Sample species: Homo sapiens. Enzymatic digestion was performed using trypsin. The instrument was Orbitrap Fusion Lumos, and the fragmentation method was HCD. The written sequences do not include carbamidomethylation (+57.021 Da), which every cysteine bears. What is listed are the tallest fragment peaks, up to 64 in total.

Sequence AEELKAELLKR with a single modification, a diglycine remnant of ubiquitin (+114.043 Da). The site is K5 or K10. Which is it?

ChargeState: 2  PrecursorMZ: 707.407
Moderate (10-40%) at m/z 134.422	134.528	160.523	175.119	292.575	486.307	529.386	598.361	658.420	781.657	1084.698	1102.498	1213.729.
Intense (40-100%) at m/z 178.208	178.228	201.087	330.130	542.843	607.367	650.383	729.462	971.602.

On the basis of y4 at 529.386, y5 at 658.420 and y6 at 729.462, the site that fits is K5, not K10. The modification sits at K5, so the peptide is AEELK[+114.0429]AELLKR.

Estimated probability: 99%
Fragment assignments: y6 at 729.462; b3 at 330.130; y7 at 971.602; y9++ at 607.367; y8++ at 542.843; b2 at 201.087; y1 at 175.119; y7++ at 486.307; y4 at 529.386; y9 at 1213.729; y5 at 658.420; y9-H2O++ at 598.361